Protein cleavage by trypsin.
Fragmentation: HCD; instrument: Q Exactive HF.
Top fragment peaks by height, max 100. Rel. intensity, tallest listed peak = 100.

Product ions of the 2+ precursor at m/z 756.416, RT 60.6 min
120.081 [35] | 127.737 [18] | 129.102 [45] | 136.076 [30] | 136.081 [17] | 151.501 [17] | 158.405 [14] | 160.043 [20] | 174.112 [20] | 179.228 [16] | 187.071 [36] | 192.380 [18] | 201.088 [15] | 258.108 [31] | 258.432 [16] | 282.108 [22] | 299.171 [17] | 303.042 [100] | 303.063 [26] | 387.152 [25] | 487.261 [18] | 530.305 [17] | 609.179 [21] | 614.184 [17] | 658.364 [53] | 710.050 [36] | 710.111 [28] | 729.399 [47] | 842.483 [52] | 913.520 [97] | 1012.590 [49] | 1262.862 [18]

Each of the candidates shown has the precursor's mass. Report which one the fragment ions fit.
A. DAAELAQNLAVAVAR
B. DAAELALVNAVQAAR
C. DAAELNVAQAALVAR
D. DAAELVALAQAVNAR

Candidate D: DAAELVALAQAVNAR. Matching the b and y ions to the spectrum gives 4 for A, 5 for B, 4 for C and 9 for D.

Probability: 99%
Peak labels:
187.07 b2
201.09 internal AE
258.11 b3
299.17 internal QAV
387.15 b4
530.31 y5
658.36 y6
729.40 y7
842.48 y8
913.52 y9
1012.59 y10